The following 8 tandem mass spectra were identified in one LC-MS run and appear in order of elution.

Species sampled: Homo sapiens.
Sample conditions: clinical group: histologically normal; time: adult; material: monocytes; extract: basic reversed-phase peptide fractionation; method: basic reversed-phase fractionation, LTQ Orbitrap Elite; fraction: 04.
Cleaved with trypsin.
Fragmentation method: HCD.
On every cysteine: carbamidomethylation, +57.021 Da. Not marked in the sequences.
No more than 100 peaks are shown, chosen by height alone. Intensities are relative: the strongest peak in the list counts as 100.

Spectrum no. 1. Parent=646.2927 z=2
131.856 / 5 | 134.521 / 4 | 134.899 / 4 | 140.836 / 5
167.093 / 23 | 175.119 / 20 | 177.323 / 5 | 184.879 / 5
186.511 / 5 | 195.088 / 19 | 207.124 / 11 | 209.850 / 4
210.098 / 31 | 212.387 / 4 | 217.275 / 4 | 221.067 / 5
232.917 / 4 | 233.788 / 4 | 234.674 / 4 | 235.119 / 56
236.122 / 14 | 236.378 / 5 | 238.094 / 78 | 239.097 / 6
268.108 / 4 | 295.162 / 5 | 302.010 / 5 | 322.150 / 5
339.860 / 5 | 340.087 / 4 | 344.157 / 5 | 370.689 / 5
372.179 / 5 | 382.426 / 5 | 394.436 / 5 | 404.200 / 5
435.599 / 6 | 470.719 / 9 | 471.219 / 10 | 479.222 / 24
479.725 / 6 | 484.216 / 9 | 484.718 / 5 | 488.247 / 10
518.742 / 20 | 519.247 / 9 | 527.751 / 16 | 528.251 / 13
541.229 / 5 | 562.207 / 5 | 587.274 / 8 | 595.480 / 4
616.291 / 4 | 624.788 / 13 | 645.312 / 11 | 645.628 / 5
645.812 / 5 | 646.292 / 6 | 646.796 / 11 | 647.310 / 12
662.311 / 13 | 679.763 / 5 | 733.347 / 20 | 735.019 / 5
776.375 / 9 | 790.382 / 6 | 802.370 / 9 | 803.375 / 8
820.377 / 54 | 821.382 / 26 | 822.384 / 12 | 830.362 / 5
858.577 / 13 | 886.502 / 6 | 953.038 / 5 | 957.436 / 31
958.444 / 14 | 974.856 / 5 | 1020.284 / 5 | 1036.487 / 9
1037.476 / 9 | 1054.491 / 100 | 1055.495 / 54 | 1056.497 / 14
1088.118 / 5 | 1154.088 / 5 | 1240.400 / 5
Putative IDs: {"[+43.0058]-GHPHSASSPSER": 0.99}
Protein match: Condensin complex subunit 2 (NCAPH, Q15003) | Organism: Homo sapiens | Residues whose order the peaks leave open: G1-H2, P9-E11
Ion assignments:
- y1, 175.119
- y4, 488.247
- y6, 662.311
- y7, 733.347
- y8, 820.377
- y9, 957.436
- y9^2+, 479.222
- y10, 1054.491
- y10^2+, 527.751
- b2, 238.094
- y4-NH3, 471.219
- y8-H2O, 802.370
- y10-H2O, 1036.487
- y10-H2O^2+, 518.742
- y11-H2O^2+, 587.274
- b5-H2O, 541.229
- a2, 210.098
- precursor^2+, 646.292
- internal HP-CO, 207.124
- internal HP, 235.119
- internal PHS, 322.150
- internal HPH, 372.179
- internal HP M+1, 236.122
- b2 M+1, 239.097
- y9^2+ M+1, 479.725
- y10-H2O^2+ M+1, 519.247
- y10^2+ M+1, 528.251
- y8-H2O M+1, 803.375
- y8 M+1, 821.382
- y8 M+2, 822.384
- y9 M+1, 958.444
- y10 M+1, 1055.495
- y10 M+2, 1056.497

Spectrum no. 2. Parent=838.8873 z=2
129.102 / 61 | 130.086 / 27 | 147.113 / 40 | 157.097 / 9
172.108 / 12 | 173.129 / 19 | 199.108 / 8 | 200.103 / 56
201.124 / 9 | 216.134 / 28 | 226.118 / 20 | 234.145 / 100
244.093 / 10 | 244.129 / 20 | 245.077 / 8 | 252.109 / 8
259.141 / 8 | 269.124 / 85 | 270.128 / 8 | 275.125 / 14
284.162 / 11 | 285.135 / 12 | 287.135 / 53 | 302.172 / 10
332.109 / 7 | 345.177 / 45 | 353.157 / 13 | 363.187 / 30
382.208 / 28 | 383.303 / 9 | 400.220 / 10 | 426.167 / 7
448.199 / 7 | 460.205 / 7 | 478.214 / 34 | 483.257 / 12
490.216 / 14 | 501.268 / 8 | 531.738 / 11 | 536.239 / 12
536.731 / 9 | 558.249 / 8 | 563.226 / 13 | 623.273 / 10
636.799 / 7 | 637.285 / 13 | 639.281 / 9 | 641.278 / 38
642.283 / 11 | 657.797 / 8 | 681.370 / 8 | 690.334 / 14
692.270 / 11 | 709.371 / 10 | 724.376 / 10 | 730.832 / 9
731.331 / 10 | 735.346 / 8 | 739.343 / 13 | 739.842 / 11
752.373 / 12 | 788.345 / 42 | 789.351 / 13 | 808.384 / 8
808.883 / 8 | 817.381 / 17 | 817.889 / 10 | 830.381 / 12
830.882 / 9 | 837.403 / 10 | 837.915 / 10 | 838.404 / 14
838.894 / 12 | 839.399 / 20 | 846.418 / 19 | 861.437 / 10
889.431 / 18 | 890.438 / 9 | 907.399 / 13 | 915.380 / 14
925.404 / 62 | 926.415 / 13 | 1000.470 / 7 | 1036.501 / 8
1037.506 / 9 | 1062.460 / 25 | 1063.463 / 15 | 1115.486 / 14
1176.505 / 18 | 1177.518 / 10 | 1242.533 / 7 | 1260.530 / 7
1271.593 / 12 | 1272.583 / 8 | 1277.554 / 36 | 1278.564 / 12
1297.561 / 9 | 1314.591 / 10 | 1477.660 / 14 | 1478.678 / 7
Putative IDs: {"[+43.0058]-GVSLTNHHFYDESK": 0.99}
Protein match: Glucosidase 2 subunit beta (PRKCSH, P14314) | Organism: Homo sapiens | Residues whose order the peaks leave open: G1-V2
Ion assignments:
- y1, 147.113
- y2, 234.145
- y3, 363.187
- y4, 478.214
- y5, 641.278
- y6, 788.345
- y7, 925.404
- y8, 1062.460
- y8^2+, 531.738
- y9, 1176.505
- y10, 1277.554
- y10^2+, 639.281
- y12, 1477.660
- y12^2+, 739.343
- b2, 200.103
- b3, 287.135
- b4, 400.220
- b5, 501.268
- b7, 752.373
- b8, 889.431
- b9, 1036.501
- b11, 1314.591
- b11^2+, 657.797
- y1-H2O, 129.102
- y1-NH3, 130.086
- y2-H2O, 216.134
- y3-H2O, 345.177
- y4-H2O, 460.205
- y5-H2O, 623.273
- y7-H2O, 907.399
- y10-NH3, 1260.530
- y12-NH3^2+, 730.832
- b3-H2O, 269.124
- b4-H2O, 382.208
- b5-H2O, 483.257
- b7-NH3, 735.346
- b11-NH3, 1297.561
- a2, 172.108
- a3, 259.141
- a7, 724.376
- a8, 861.437
- precursor-NH3^2+, 830.381
- internal SL-CO, 173.129
- internal SL, 201.124
- internal DE, 245.077
- internal NH, 252.109
- internal HH, 275.125
- internal SLT-H2O, 284.162
- internal HF, 285.135
- internal SLT, 302.172
- internal DES, 332.109
- internal TNH, 353.157
- internal FYD, 426.167
- internal HFY, 448.199
- internal TNHH, 490.216
- internal NHHF, 536.239
- internal HFYD, 563.226
- b3-H2O M+1, 270.128
- y5 M+1, 642.283
- y12-NH3^2+ M+1, 731.331
- y12^2+ M+1, 739.842
- y6 M+1, 789.351
- precursor-NH3^2+ M+1, 830.882
- b8 M+1, 890.438
- y7 M+1, 926.415
- b9 M+1, 1037.506
- y8 M+1, 1063.463
- y9 M+1, 1177.518
- y10 M+1, 1278.564

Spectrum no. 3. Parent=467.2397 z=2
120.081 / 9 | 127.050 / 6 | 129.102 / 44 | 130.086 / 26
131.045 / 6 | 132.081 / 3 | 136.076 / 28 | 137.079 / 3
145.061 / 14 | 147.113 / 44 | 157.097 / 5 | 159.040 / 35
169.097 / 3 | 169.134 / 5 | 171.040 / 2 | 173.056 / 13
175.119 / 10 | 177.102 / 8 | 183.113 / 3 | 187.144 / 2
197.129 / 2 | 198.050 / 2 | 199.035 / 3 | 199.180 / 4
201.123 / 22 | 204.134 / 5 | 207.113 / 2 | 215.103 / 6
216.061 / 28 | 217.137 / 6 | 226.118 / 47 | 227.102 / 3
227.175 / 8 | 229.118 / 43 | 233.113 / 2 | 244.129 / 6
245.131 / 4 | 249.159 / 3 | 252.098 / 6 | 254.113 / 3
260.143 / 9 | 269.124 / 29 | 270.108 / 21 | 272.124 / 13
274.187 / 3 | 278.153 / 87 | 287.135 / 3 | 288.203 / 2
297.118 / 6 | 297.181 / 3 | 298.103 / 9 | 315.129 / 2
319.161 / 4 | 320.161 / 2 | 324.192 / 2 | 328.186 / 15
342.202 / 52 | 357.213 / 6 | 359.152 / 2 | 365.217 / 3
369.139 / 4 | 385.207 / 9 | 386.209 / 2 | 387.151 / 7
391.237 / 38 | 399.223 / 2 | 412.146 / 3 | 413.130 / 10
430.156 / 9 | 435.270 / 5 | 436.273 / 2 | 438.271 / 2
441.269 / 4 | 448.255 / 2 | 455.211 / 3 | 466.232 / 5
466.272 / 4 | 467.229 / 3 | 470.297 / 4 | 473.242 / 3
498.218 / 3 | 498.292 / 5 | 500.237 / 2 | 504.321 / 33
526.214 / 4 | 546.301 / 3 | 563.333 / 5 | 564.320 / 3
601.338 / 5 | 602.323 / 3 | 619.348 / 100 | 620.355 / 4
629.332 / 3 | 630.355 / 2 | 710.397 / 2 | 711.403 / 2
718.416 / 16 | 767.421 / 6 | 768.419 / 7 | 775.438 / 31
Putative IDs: {"[+43.0058]-N[+0.9840]GVDLLMK": 0.99}
Residues whose order the peaks leave open: none
Ion assignments:
- y1, 147.113
- y2, 278.153
- y3, 391.237
- y4, 504.321
- y5, 619.348
- y6, 718.416
- y7, 775.438
- b1, 159.040
- b2, 216.061
- b3, 315.129
- b4, 430.156
- y1-H2O, 129.102
- y1-NH3, 130.086
- y2-H2O, 260.143
- y5-H2O, 601.338
- y5-NH3, 602.323
- b2-H2O, 198.050
- b2-NH3, 199.035
- b3-H2O, 297.118
- b3-NH3, 298.103
- b4-H2O, 412.146
- b4-NH3, 413.130
- b5-NH3, 526.214
- a1, 131.045
- a3, 287.135
- internal GV, 157.097
- internal LL-CO, 199.180
- internal DL-CO, 201.123
- internal VD, 215.103
- internal LM-CO, 217.137
- internal LL, 227.175
- internal DL, 229.118
- internal LM, 245.131
- internal GVD, 272.124
- internal VDL, 328.186
- internal DLL, 342.202
- internal GVDL, 385.207
- internal VDLL, 441.269
- internal DLLM, 473.242
- internal GVDL M+1, 386.209
- y5 M+1, 620.355

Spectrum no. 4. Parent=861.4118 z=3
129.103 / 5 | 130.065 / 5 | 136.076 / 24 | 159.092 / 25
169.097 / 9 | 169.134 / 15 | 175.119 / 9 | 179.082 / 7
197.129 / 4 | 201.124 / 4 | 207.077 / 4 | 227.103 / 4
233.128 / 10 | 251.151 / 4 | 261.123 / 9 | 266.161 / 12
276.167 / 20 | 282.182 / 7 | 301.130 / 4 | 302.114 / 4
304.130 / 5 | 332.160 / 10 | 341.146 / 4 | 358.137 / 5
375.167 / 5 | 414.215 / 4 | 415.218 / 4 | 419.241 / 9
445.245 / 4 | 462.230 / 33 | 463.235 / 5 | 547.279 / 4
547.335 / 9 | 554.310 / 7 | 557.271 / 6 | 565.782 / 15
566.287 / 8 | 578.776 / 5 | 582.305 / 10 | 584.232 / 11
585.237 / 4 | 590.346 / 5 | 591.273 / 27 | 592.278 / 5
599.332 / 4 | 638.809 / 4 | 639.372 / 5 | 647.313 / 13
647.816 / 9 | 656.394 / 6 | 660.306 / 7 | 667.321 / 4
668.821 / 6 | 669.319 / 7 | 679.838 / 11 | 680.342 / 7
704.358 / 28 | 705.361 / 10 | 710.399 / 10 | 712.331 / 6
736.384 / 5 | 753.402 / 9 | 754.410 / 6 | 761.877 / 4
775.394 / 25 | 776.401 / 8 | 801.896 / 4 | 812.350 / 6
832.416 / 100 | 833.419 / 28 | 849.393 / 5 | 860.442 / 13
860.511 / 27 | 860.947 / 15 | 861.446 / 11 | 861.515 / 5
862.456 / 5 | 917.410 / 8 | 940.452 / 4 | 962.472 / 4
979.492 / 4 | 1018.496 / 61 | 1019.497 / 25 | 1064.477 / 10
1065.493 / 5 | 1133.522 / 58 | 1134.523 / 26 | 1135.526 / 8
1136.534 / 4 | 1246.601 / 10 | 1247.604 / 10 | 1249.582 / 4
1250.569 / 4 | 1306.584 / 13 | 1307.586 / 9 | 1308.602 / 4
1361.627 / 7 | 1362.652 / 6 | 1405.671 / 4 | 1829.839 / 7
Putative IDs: {"[+43.0058]-YPALHKPENQDIDWGALEGETR": 0.95}
Protein match: Plastin-2 (LCP1, P13796) | Organism: Homo sapiens | Residues whose order the peaks leave open: L4-K6, P7-E8, G19-E20
Ion assignments:
- y1, 175.119
- y2, 276.167
- y4, 462.230
- y5, 591.273
- y6, 704.358
- y7, 775.394
- y8, 832.416
- y9, 1018.496
- y10, 1133.522
- y11, 1246.601
- y12, 1361.627
- y16, 1829.839
- b1, 207.077
- b2, 304.130
- b3, 375.167
- b6, 753.402
- b8, 979.492
- b9^2+, 547.279
- b11^2+, 668.821
- b6-NH3, 736.384
- b8-NH3, 962.472
- b11-NH3^2+, 660.306
- a1, 179.082
- internal PA, 169.097
- internal PE, 227.103
- internal LH, 251.151
- internal HK, 266.161
- internal PAL, 282.182
- internal DW, 302.114
- internal PEN, 341.146
- internal NQD, 358.137
- internal PALH, 419.241
- internal PALHK, 547.335
- internal PENQD, 584.232
- Imm-Y, 136.076
- Imm-W, 159.092
- y4 M+1, 463.235
- internal PENQD M+1, 585.237
- y5 M+1, 592.278
- b11^2+ M+1, 669.319
- y6 M+1, 705.361
- b6 M+1, 754.410
- y7 M+1, 776.401
- y8 M+1, 833.419
- y9 M+1, 1019.497
- y10 M+1, 1134.523
- y10 M+2, 1135.526
- y10 M+3, 1136.534
- y11 M+1, 1247.604

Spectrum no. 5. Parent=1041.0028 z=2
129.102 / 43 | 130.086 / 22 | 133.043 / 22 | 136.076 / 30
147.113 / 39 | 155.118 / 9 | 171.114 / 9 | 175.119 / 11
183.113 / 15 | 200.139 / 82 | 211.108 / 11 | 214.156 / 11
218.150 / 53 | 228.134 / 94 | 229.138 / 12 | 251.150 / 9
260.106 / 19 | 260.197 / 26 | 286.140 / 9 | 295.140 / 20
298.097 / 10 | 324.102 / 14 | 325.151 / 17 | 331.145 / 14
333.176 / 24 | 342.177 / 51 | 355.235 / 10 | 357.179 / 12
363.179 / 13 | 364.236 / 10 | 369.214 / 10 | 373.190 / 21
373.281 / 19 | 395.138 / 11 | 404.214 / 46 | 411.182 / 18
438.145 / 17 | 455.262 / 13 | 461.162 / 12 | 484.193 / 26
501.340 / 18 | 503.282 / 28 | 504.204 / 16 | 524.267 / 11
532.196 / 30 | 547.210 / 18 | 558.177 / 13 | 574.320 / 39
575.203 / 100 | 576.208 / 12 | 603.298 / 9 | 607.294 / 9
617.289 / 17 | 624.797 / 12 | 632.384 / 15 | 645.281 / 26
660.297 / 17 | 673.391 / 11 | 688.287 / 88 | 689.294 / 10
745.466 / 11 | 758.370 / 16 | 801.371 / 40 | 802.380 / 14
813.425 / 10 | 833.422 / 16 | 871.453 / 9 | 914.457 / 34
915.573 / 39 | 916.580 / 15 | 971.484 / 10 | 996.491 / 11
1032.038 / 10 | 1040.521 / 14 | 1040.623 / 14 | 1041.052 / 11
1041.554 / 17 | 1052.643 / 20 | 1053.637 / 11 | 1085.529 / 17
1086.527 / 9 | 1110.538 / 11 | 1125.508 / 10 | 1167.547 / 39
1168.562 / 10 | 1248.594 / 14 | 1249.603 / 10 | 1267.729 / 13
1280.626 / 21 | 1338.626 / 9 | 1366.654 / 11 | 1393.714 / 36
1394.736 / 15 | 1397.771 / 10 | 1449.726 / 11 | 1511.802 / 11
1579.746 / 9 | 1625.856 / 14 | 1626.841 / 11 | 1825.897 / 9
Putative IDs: {"[+43.0058]-AYCHILLGNYCVAVADAK": 0.99}
Protein match: Protein SGT1 homolog (SUGT1, Q9Y2Z0) | Organism: Homo sapiens | Residues whose order the peaks leave open: A1-C3
Ion assignments:
- y1, 147.113
- y2, 218.150
- y3, 333.176
- y4, 404.214
- y5, 503.282
- y6, 574.320
- y7, 673.391
- y8, 833.422
- y9, 996.491
- y10, 1110.538
- y11, 1167.547
- y12, 1280.626
- y13, 1393.714
- b3, 438.145
- b4, 575.203
- b5, 688.287
- b6, 801.371
- b7, 914.457
- b8, 971.484
- b9, 1085.529
- b10, 1248.594
- b10^2+, 624.797
- y1-H2O, 129.102
- y1-NH3, 130.086
- y2-H2O, 200.139
- y15-H2O, 1625.856
- y15-H2O^2+, 813.425
- b2-H2O, 260.106
- a4, 547.210
- a5, 660.297
- internal LG, 171.114
- internal HI, 251.150
- internal VAD, 286.140
- internal CH, 298.097
- internal YC, 324.102
- internal CVA, 331.145
- internal AVAD, 357.179
- internal HIL, 364.236
- internal CHI, 411.182
- internal YCH, 461.162
- internal CHIL, 524.267
- Imm-C(cam), 133.043
- Imm-Y, 136.076
- b4 M+1, 576.208
- b5 M+1, 689.294
- b6 M+1, 802.380
- b9 M+1, 1086.527
- b10 M+1, 1249.603
Further peaks fit a co-eluting peptide: NLNLNDESQHGLLMQLLK, 2+, precursor 1040.55. Ions: b2 228.134, y2 260.197, b3 342.177, y3 373.281, b4 455.262, y4 501.340, y5 632.384, y6 745.466, y8 915.573, b14 1579.746

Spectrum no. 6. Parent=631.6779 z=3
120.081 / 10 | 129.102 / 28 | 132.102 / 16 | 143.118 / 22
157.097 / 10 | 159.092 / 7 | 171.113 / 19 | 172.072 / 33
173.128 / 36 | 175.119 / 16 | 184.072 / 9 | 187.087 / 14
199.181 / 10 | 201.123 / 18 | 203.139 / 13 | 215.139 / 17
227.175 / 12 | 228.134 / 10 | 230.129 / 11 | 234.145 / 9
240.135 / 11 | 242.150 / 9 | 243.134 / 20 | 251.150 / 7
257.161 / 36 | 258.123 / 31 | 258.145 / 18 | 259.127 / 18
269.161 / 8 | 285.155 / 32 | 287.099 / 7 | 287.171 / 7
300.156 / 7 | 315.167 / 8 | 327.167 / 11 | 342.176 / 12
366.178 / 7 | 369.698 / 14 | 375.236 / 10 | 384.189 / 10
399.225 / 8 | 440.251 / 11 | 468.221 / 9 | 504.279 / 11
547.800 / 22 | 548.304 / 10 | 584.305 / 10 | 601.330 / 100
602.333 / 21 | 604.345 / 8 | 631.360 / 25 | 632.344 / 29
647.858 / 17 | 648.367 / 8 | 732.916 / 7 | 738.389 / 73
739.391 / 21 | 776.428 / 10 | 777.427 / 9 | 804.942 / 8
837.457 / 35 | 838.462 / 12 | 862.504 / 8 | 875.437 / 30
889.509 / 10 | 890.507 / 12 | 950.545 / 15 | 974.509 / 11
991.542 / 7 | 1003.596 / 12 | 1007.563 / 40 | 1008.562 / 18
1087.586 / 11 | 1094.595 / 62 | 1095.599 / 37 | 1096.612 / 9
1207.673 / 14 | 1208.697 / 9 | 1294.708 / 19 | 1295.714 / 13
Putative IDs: {"[+43.0058]-AGLGSGLSLSGLVHPELSR": 0.99}
Protein match: Very long-chain specific acyl-CoA dehydrogenase, mitochondrial (ACADVL, P49748) | Organism: Homo sapiens | Residues whose order the peaks leave open: A1-G2, G6-L7, L17-S18
Ion assignments:
- y1, 175.119
- y3, 375.236
- y4, 504.279
- y5, 601.330
- y6, 738.389
- y6^2+, 369.698
- y7, 837.457
- y8, 950.545
- y9, 1007.563
- y10, 1094.595
- y10^2+, 547.800
- y11, 1207.673
- y11^2+, 604.345
- y12, 1294.708
- y12^2+, 647.858
- y14^2+, 732.916
- y15^2+, 776.428
- y16^2+, 804.942
- b2, 172.072
- b3, 285.155
- b4, 342.176
- y5-NH3, 584.305
- b6-H2O, 468.221
- a3, 257.161
- internal GL-CO, 143.118
- internal GL, 171.113
- internal LS-CO, 173.128
- internal LS, 201.123
- internal EL-CO, 215.139
- internal GLG, 228.134
- internal LGS-H2O, 240.135
- internal EL, 243.134
- internal LGS, 258.145
- internal GLGS, 315.167
- y10^2+ M+1, 548.304
- y5 M+1, 602.333
- y6 M+1, 739.391
- y7 M+1, 838.462
- y9 M+1, 1008.562
- y10 M+1, 1095.599
- y10 M+2, 1096.612
- y12 M+1, 1295.714

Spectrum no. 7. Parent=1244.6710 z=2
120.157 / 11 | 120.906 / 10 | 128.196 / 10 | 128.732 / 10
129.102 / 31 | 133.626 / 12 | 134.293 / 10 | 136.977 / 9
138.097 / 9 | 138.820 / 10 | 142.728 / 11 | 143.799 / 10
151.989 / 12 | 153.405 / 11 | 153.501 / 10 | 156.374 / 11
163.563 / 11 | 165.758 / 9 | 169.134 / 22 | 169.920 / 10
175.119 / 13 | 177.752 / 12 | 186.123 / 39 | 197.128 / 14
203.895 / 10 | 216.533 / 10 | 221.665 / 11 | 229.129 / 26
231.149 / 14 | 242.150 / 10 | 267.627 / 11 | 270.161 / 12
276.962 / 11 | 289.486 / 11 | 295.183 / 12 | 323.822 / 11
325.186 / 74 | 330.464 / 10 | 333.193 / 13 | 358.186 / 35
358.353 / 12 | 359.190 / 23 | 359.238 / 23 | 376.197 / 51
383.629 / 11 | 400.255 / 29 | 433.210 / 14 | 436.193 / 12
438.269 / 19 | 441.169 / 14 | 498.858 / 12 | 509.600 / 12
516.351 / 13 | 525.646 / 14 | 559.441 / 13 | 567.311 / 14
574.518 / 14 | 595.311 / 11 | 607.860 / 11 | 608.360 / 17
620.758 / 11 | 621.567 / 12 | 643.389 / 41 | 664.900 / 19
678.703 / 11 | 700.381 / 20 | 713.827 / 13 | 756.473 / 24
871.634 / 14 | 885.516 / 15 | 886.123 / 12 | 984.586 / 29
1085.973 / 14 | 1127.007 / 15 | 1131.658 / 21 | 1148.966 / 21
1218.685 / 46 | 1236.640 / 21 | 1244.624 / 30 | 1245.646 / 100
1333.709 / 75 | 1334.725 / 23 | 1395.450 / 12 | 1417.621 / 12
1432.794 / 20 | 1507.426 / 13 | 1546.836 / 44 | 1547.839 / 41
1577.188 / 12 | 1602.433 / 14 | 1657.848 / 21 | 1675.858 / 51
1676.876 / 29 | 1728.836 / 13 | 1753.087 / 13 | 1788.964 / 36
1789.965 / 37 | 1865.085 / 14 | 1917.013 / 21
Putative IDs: {"[+43.0058]-GKFPVQLENVDSFVELGQVALR": 0.90}
Protein match: Nicastrin (NCSTN, Q92542) | Organism: Homo sapiens | Residues whose order the peaks leave open: G1-K2, P4-V5, G17-V19, A20-L21
Ion assignments:
- y1, 175.119
- y3, 359.238
- y6, 643.389
- y7, 756.473
- y8, 885.516
- y9, 984.586
- y10, 1131.658
- y11, 1218.685
- y12, 1333.709
- y13, 1432.794
- y14, 1546.836
- y15, 1675.858
- y16, 1788.964
- y17, 1917.013
- b2, 229.129
- b3, 376.197
- b6, 700.381
- y15-H2O, 1657.848
- b3-H2O, 358.186
- internal PVQ, 325.186
- internal PVQL, 438.269
- internal PVQLE, 567.311
- y14 M+1, 1547.839
- y16 M+1, 1789.965

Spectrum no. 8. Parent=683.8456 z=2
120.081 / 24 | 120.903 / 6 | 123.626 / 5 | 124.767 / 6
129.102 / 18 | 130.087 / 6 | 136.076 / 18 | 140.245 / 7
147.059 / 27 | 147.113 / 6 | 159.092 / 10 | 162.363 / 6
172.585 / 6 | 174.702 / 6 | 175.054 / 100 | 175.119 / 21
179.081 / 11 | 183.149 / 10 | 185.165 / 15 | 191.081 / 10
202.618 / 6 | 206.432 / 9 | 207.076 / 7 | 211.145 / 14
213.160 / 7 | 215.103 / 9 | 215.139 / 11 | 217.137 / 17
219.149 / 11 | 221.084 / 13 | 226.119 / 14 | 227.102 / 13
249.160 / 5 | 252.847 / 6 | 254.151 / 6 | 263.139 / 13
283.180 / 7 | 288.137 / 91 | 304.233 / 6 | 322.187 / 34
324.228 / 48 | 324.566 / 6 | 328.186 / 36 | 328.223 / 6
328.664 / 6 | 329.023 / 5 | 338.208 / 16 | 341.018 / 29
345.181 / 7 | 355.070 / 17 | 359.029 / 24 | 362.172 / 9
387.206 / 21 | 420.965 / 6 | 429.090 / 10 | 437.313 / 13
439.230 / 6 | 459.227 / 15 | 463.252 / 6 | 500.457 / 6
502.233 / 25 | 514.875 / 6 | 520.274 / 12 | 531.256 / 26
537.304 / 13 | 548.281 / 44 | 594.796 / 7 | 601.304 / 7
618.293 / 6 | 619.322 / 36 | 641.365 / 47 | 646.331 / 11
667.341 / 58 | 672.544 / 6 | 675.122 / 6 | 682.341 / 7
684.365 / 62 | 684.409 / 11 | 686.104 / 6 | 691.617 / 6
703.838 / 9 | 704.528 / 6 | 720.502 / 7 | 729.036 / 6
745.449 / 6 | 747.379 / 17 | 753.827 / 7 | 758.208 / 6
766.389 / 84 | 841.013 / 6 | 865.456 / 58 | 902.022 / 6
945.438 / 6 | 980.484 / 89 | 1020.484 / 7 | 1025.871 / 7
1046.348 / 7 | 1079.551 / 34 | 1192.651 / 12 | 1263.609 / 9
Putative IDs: {"[+43.0058]-MLVDVFAPEFR": 0.99}
Protein match: WASH complex subunit 4 (WASHC4, Q2M389) | Organism: Homo sapiens | Residues whose order the peaks leave open: P8-E9
Ion assignments:
- y1, 175.119
- y2, 322.187
- y4, 548.281
- y5, 619.322
- y6, 766.389
- y7, 865.456
- y8, 980.484
- y9, 1079.551
- b1, 175.054
- b2, 288.137
- b3, 387.206
- b4, 502.233
- b5, 601.304
- y4-NH3, 531.256
- a1, 147.059
- internal LV-CO, 185.165
- internal LV, 213.160
- internal VD, 215.103
- internal PE, 227.102
- internal LVD, 328.186
- internal DVF, 362.172
- Imm-F, 120.081